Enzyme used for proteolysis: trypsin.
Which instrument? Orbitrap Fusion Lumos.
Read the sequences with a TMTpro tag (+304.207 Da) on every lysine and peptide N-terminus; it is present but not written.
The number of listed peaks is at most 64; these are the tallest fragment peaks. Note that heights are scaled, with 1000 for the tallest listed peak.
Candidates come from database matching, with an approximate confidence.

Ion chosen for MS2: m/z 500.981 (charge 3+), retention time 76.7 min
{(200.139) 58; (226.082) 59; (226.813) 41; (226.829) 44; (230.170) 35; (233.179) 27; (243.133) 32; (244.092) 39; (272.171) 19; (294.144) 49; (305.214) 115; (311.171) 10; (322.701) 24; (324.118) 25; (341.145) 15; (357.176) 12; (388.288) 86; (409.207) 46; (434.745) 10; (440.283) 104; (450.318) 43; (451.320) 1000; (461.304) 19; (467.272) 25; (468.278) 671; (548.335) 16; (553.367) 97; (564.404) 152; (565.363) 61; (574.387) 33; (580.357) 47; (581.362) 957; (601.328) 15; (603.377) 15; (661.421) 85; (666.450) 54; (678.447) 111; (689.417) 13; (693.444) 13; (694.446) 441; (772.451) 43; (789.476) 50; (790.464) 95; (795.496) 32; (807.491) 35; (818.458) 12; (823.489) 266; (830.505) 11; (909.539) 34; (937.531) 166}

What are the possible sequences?
YLLENIK, probability 0.99

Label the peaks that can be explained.
451.320 = y1+, 564.404 = y2+, 678.447 = y3+, 807.491 = y4+, 468.278 = b1+, 581.362 = b2+, 694.446 = b3+, 823.489 = b4+, 937.531 = b5+, 661.421 = y3-NH3+, 789.476 = y4-H2O+, 790.464 = y4-NH3+, 440.283 = a1+, 553.367 = a2+, 666.450 = a3+, 795.496 = a4+, 909.539 = a5+, 226.082 = int(EN-H2O), 243.133 = int(LE), 244.092 = int(EN), 357.176 = int(LEN), 305.214 = whole tag

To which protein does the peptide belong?
L-glutamate gamma-semialdehyde dehydrogenase (putA, Q6MNK1), residues 338 to 344.

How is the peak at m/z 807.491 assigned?
m/z 807.491 is y4+: the last 4 residues (ENIK), charge 1+.